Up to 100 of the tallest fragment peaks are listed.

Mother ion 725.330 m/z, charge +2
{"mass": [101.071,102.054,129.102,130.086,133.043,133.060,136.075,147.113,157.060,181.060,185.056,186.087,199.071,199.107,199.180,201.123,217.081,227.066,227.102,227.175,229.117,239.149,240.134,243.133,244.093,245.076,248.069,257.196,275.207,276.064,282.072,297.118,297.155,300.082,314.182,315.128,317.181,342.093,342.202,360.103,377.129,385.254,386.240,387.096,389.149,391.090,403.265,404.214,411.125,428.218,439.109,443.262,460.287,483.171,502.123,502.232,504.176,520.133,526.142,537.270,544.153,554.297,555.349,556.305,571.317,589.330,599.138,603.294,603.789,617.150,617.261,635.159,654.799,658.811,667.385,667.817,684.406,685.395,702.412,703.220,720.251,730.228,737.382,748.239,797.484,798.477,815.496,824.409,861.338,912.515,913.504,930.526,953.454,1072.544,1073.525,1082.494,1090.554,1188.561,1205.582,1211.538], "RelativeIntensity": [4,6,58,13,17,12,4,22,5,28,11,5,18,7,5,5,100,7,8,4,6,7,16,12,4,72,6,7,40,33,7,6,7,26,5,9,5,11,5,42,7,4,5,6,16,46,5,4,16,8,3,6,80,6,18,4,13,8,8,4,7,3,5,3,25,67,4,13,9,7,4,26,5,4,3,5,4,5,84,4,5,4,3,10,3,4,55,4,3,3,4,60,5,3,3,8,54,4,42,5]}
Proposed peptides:
#1 DEDC(cam)DLLEGQKK (99%)
Mods: carbamidomethylation on C4
Neutral mass: 1448.645 Da
Ions assigned:
101.071 → immonium Q
102.054 → immonium E
129.102 → y1-18
130.086 → y1-17
133.043 → immonium C(cam)
147.113 → y1
186.087 → GQ internal
199.180 → LL-28 internal
201.123 → DL-28 internal
217.081 → a2
227.066 → b2-18
227.175 → LL internal
229.117 → DL internal
243.133 → LE internal
245.076 → b2
248.069 → DC(cam)-28 internal
257.196 → y2-18
275.207 → y2
276.064 → DC(cam) internal
297.118 → EGQ-18 internal
314.182 → GQK internal
315.128 → EGQ internal
342.093 → b3-18
342.202 → DLL internal
360.103 → b3
385.254 → y3-18
386.240 → y3-17
389.149 → C(cam)DL internal
391.090 → DC(cam)D internal
403.265 → y3
443.262 → y4-17
460.287 → y4
502.123 → b4-18
502.232 → C(cam)DLL internal
504.176 → DC(cam)DL internal
520.133 → b4
537.270 → y9-17(2+)
571.317 → y5-18
589.330 → y5
603.294 → y10(2+)
617.150 → b5-18
635.159 → b5
658.811 → y11-18(2+)
667.817 → y11(2+)
684.406 → y6-18
702.412 → y6
720.251 → a6
730.228 → b6-18
748.239 → b6
797.484 → y7-18
798.477 → y7-17
815.496 → y7
912.515 → y8-18
913.504 → y8-17
930.526 → y8
1072.544 → y9-18
1073.525 → y9-17
1090.554 → y9
1188.561 → y10-17
1205.582 → y10

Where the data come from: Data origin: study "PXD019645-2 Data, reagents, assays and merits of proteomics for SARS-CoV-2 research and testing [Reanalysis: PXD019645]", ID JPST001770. Peptides were generated by digestion with trypsin. Acquired on Orbitrap Fusion Lumos.